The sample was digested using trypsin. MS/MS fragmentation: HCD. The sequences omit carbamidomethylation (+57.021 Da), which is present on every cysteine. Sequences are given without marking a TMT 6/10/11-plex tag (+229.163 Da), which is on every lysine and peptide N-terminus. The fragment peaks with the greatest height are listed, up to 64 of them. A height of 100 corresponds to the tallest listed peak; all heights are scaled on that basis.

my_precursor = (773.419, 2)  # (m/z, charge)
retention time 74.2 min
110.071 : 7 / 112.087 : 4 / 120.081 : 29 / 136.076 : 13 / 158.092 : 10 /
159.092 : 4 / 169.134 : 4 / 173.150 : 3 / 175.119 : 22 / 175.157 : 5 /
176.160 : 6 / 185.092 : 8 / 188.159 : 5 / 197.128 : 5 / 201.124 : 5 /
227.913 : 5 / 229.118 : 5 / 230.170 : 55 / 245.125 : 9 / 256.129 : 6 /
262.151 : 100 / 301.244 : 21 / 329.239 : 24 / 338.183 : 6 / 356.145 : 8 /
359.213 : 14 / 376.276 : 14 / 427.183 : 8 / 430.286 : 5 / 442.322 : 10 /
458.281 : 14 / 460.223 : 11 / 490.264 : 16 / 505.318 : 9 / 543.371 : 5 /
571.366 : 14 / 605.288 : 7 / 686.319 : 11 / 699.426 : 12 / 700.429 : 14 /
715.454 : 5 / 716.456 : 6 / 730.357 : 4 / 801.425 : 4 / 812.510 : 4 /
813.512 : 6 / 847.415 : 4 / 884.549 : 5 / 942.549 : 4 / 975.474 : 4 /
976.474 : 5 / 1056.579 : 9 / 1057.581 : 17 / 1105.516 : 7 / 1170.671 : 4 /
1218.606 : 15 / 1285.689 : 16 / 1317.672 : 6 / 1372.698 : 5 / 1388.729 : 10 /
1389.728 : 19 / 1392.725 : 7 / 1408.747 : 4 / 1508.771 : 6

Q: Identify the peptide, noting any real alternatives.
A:
1. VLEQLEDLDSR: 99%

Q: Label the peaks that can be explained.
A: 262.151: y2; 230.170: tag ion; 329.239: b1; 175.119: y1; 301.244: a1; 490.264: y4; 571.366: b3; 699.426: b4; 442.322: b2; 158.092: y1-NH3; 245.125: y2-NH3; 1056.579: b7; 605.288: y5; 543.371: a3; 812.510: b5; 847.415: y7; 112.087: imm R-NH3; 975.474: y8

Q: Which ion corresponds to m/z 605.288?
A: Assignment for m/z 605.288: y5, i.e. the last 5 residues (DLDSR), charge 1+.

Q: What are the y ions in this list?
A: y1, y2, y4, y5, y7 and y8.

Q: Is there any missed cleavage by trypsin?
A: Count: 0.

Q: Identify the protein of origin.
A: DNA (cytosine-5)-methyltransferase 1 (DNMT1, P26358), residues 910 to 920.